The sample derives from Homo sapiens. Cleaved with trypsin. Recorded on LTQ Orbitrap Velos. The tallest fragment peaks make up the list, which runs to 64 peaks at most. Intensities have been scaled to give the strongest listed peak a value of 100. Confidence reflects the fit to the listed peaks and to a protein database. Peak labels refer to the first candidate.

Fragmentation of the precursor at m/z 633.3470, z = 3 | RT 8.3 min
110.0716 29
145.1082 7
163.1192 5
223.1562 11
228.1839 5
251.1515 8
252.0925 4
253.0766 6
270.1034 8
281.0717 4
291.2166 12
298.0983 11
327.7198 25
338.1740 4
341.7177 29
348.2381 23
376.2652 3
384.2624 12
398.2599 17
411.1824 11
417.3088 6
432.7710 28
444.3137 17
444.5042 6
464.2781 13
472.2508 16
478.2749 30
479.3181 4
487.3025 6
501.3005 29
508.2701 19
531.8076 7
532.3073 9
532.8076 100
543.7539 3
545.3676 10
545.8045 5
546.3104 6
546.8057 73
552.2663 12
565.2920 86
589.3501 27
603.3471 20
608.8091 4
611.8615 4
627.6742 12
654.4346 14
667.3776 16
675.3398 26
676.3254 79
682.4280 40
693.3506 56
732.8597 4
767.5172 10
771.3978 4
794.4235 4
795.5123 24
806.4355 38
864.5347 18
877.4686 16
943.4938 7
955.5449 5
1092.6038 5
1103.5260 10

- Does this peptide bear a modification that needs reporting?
  Yes. On the peptide: an iTRAQ 4-plex tag on the N-terminus, an iTRAQ 4-plex tag on K1, carbamidomethylation on C5, carbamidomethylation on C10 and an iTRAQ 4-plex tag on K12.

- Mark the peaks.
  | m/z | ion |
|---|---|
| 291.2166 | y1 +K[+144.1021] |
| 348.2381 | y2 +G |
| 508.2701 | y3 +C[+57.0215] |
| 565.2920 | y4 +G |
| 693.3506 | y5 +Q |
| 806.4355 | y6 +I |
| 943.4938 | y7 +H |
| 472.2508 | y7++ |
| 1103.5260 | y8 +C[+57.0215] |
| 552.2663 | y8++ |
| 608.8091 | y9++ +I |
| 417.3088 | b1 +[+144.1021]-K[+144.1021] |
| 545.3676 | b2 +Q |
| 682.4280 | b3 +H |
| 341.7177 | b3++ |
| 795.5123 | b4 +I |
| 398.2599 | b4++ |
| 955.5449 | b5 +C[+57.0215] |
| 478.2749 | b5++ |
| 1092.6038 | b6 +H |
| 546.8057 | b6++ |
| 603.3471 | b7++ +I |
| 667.3776 | b8++ +Q |
| 676.3254 | y5-NH3 |
| 543.7539 | y8-NH3++ |
| 732.8597 | y11-NH3++ |
| 654.4346 | a3 |
| 767.5172 | a4 |
| 627.6742 | prec-NH3+++ |
| 223.1562 | internal-HI-CO |
| 251.1515 | internal-HI |
| 270.1034 | internal-C[+57.0215]H-CO |
| 298.0983 | internal-C[+57.0215]H |
| 411.1824 | internal-HIC[+57.0215] |
| 110.0716 | Imm-H |

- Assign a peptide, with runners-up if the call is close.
  [+144.1021]-K[+144.1021]QHIC[+57.0215]HIQGC[+57.0215]GK[+144.1021], 99%

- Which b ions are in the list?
  b1, b2, b3, b4, b5, b6, b7 and b8.

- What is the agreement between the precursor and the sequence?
  Since the calculated m/z is 633.3453, the error works out to +2.7 ppm.